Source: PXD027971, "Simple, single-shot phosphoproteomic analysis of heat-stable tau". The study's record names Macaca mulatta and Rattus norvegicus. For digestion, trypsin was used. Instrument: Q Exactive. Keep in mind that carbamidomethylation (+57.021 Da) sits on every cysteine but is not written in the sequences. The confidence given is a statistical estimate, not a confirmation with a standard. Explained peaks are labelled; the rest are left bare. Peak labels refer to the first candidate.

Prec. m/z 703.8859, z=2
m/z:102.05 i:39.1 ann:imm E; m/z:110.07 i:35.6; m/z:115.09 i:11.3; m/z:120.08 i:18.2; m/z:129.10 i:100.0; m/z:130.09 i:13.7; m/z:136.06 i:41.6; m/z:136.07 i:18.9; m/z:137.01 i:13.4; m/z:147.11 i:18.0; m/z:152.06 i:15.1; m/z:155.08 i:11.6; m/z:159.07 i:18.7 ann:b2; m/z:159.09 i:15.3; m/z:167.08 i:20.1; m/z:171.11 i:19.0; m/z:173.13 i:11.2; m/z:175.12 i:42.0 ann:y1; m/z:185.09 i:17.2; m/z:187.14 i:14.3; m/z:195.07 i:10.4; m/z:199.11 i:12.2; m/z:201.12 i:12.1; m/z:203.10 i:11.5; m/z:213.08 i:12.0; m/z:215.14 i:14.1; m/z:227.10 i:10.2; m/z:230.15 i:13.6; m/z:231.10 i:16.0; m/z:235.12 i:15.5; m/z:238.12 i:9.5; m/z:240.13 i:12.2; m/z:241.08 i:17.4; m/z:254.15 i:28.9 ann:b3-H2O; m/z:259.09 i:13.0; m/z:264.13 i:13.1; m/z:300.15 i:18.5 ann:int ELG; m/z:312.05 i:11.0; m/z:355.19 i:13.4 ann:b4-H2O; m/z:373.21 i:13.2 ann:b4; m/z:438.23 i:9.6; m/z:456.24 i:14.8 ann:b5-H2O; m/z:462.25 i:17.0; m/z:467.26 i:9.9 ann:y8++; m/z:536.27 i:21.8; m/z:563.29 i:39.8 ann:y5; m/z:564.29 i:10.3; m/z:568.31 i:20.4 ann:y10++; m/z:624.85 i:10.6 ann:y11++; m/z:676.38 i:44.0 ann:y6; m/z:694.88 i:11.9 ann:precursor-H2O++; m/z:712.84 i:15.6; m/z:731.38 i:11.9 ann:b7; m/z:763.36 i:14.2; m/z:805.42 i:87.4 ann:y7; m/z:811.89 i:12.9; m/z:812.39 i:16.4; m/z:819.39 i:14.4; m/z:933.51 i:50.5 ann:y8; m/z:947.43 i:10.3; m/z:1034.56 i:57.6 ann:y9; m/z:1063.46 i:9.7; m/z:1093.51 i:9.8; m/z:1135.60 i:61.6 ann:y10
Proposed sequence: GTITTKELGTVMR, 0.99
Error: -1.9 ppm; Matched intensity: 44%; Backbone bonds with an ion: 8 of 12